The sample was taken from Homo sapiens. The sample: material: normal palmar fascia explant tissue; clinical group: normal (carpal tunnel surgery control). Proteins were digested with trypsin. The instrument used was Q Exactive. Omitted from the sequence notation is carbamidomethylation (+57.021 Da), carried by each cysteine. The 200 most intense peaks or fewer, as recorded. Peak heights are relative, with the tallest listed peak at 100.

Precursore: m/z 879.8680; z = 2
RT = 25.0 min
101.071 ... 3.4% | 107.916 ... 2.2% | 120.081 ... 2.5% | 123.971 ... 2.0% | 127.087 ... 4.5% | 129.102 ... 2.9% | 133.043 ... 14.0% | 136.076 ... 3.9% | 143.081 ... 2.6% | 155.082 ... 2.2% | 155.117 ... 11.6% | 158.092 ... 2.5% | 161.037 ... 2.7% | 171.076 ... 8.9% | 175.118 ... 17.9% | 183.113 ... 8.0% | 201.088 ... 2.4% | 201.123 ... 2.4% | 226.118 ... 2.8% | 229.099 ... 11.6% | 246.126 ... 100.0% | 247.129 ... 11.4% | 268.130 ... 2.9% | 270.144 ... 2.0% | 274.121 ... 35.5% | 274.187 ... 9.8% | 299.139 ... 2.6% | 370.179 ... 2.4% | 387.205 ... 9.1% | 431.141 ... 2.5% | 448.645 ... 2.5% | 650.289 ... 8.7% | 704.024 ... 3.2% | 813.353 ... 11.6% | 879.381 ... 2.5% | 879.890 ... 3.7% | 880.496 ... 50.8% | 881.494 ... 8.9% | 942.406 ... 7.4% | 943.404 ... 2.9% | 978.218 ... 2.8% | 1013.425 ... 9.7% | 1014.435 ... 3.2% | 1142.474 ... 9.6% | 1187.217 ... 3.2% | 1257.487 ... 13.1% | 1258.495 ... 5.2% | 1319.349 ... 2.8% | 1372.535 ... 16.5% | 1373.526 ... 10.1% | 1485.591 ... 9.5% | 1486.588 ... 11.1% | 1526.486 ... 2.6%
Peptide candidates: {"CLLDDEAEYSCEVR": "firm, 99%"}
Calculated monoisotopic mass: 1757.7237 Da | Error: -1.3 ppm | Matched intensity: 67% | Backbone bonds with an ion: 10 of 13 | Precursor neutral mass: 1757.721 Da
Annotated peaks:
* 133.043 = a1
* 136.076 = immonium Y
* 158.092 = y1-NH3
* 175.118 = y1
* 201.088 = internal EA
* 246.126 = a2
* 247.129 = a2 iso1
* 274.121 = b2
* 274.187 = y2
* 387.205 = b3
* 431.141 = internal DDEA
* 650.289 = y5
* 813.353 = y6
* 942.406 = y7
* 943.404 = y7 iso1
* 1013.425 = y8
* 1014.435 = y8 iso1
* 1142.474 = y9
* 1257.487 = y10
* 1258.495 = y10 iso1
* 1372.535 = y11
* 1373.526 = y11 iso1
* 1485.591 = y12
* 1486.588 = y12 iso1